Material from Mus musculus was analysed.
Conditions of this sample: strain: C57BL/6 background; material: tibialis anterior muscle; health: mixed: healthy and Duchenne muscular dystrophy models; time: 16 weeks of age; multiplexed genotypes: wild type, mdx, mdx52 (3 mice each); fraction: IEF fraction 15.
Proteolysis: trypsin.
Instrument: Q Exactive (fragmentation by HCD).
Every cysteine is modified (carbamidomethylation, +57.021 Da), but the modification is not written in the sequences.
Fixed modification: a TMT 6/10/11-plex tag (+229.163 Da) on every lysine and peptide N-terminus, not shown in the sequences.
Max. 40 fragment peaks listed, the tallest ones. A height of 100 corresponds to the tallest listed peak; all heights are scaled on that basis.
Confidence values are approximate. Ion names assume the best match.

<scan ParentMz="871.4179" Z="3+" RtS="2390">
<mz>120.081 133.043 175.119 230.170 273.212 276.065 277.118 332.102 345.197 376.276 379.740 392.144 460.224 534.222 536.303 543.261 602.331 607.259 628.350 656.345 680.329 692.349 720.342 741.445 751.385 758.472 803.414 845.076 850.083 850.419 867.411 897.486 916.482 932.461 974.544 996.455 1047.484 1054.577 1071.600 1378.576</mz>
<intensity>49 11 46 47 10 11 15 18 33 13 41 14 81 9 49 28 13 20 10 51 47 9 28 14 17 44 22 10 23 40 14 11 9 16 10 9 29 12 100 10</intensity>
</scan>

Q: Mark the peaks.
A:
- 120.081: imm(F)
- 133.043: imm(C(cam))
- 175.119: y1
- 230.170: cleaved tag
- 276.065: int DC
- 277.118: int FE
- 332.102: int CGN
- 345.197: b1
- 379.740: y4++
- 392.144: int FED
- 460.224: b2
- 536.303: y7++
- 543.261: b3-CH4SO
- 607.259: b3
- 656.345: b4-CH4SO
- 692.349: a4
- 720.342: b4
- 741.445: y4-NH3
- 751.385: y11++
- 758.472: y4
- 803.414: b5-CH4SO
- 850.083: prec-CH4SO+++
- 850.419: prec-CH4SO+++ isotope
- 867.411: b5
- 897.486: int PSEPKE
- 932.461: b6-CH4SO
- 974.544: y6
- 996.455: b6
- 1047.484: b7-CH4SO
- 1054.577: y7-NH3
- 1071.600: y7
- 1378.576: b10-CH4SO

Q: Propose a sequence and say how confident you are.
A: DDM(ox)IFEDCGNVPSEPKER
Estimated confidence: confident, 99%

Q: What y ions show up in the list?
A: y1, y4, y6, y7 and y11.

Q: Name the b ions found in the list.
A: b1, b2, b3, b4, b5 and b6.

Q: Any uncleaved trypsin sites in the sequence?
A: n = 1; after K16.